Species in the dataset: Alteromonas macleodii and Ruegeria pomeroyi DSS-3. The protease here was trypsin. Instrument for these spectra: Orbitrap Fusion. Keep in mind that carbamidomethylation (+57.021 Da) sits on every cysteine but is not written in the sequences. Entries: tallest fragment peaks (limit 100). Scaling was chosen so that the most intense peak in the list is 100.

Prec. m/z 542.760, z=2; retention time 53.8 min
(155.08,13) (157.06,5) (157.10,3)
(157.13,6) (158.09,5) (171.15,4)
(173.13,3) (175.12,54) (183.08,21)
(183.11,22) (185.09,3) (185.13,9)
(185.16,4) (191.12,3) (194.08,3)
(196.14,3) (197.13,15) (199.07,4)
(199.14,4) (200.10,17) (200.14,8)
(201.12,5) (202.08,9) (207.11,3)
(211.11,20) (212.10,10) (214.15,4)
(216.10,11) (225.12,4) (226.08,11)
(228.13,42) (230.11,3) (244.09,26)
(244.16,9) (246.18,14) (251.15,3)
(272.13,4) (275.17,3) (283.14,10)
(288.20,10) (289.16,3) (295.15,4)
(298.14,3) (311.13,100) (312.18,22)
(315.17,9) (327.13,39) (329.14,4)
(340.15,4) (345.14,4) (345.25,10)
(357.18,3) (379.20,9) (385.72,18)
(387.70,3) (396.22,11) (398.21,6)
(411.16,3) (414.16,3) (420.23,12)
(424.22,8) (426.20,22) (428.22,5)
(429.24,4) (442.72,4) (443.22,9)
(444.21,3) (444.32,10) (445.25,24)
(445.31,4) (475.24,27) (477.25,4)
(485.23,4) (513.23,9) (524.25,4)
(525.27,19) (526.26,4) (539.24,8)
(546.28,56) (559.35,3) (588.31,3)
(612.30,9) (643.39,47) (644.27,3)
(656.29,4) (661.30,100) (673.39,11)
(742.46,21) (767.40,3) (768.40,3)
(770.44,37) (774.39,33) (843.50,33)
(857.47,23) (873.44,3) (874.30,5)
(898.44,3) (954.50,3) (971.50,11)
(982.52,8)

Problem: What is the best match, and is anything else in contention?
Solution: [Gln->pyro-Glu]-QAQIDAYHR (99%)

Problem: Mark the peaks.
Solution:
  155.08 a2
  158.09 y1-NH3
  175.12 y1
  183.08 b2
  283.14 a3
  295.15 y2-NH3
  311.13 b3
  312.18 y2
  357.18 internal QID
  387.70 y6++
  396.22 a4
  424.22 b4
  442.72 y7-H2O++
  443.22 y7-NH3++
  475.24 y3
  539.24 b5
  546.28 y4
  644.27 y5-NH3
  661.30 y5
  774.39 y6

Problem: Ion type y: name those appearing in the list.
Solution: y1, y2, y3, y4, y5 and y6.

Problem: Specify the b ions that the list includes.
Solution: b2, b3, b4 and b5.